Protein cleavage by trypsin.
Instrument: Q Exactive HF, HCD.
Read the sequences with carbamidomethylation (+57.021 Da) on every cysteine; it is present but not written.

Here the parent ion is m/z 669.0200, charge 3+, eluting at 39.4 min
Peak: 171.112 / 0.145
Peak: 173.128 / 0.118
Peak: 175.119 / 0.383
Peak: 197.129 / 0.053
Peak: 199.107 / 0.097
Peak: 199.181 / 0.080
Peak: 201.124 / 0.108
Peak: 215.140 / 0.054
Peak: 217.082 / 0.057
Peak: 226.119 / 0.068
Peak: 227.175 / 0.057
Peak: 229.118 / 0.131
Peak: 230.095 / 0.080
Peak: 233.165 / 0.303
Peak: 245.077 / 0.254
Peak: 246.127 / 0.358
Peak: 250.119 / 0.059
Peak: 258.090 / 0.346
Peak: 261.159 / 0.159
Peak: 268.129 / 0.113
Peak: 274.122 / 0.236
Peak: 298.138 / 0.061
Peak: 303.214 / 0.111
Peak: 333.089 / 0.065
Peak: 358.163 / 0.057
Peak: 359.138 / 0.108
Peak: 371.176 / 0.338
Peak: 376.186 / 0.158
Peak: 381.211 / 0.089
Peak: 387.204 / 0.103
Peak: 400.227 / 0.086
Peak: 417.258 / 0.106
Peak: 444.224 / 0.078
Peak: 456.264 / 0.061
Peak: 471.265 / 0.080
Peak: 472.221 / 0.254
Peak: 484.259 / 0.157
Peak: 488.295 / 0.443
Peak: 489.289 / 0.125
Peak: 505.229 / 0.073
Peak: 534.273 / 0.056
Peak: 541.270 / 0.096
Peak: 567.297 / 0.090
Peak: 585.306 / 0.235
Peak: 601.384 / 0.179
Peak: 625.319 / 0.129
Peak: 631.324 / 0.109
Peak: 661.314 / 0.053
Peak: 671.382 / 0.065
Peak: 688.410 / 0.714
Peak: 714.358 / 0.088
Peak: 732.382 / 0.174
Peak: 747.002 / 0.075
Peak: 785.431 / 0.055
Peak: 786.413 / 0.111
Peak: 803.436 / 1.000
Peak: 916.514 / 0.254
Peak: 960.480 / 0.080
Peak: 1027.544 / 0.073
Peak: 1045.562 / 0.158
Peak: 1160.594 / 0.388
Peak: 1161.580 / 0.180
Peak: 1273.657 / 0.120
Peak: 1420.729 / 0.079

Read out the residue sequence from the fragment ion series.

The precursor ion at m/z 669.0200 carries charge 3+, so its neutral mass is 2004.038 Da.

Reading the y ions from the C-terminus, with water plus a proton (19.018) as the start:
y1 175.119: +156.101 = R
y2 303.214: +128.095 = K
y3 417.258: +114.044 = N
y4 488.295: +71.037 = A
y5 601.384: +113.089 = L/I
y6 688.410: +87.026 = S
y7 803.436: +115.026 = D
y8 916.514: +113.078 = L/I
y9 1045.562: +129.048 = E
y10 1160.594: +115.032 = D
y12 1420.729: +260.135 = a mass that would fit F + L/I, or L/I + M(+15.99), or P + Y
What is left from the last y ion to MH+: 584.32 = an unresolved gap

Beginning at a proton (1.007), read the b ions from the N-terminus:
b2 199.107: +198.100 = a mass that would fit P + T
b3 359.138: +160.031 = C(+57.02)
b4 472.221: +113.083 = L/I
b5 585.306: +113.085 = L/I
b6 732.382: +147.076 = F
b8 960.480: +228.098 = a mass that would fit D + L/I, or E + V, or M + P, or N + N

Given the precursor mass, the b ion at 732.382 and the y ion at 1160.594 break bonds that are 113.08 apart: L/I

Partial sequence: <198.100>CLLFLDELDSLANKR. Read L as L or I.

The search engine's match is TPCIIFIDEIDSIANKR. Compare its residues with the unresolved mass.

TP accounts for the 198.100 gap (calc. 198.100).
Calculated mass 2004.035 Da; observed 2004.038 Da.

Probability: 99%
Fragment assignments: 171.112 a2; 173.128 int(SI-CO); 175.119 y1; 199.107 b2; 199.181 int(II-CO); 201.124 int(SI); 217.082 int(DE-CO); 227.175 int(II); 229.118 int(ID); 230.095 int(PC-CO); 233.165 int(IF-CO); 245.077 int(DE); 246.127 int(CI-CO); 258.090 int(PC); 261.159 int(IF); 274.122 int(CI); 303.214 y2; 358.163 int(IDE); 359.138 b3; 371.176 int(PCI); 376.186 int(FID); 387.204 int(CII); 400.227 y3-NH3; 417.258 y3; 444.224 a4; 471.265 y4-NH3; 472.221 b4; 484.259 int(PCII); 488.295 y4; 505.229 int(FIDE); 534.273 int(CIIF); 567.297 b5-H2O; 585.306 b5; 601.384 y5; 631.324 int(PCIIF); 671.382 y6-NH3; 688.410 y6; 714.358 b6-H2O; 732.382 b6; 785.431 y7-H2O; 786.413 y7-NH3; 803.436 y7; 916.514 y8; 960.480 b8; 1027.544 y9-H2O; 1045.562 y9; 1160.594 y10; 1273.657 y11; 1420.729 y12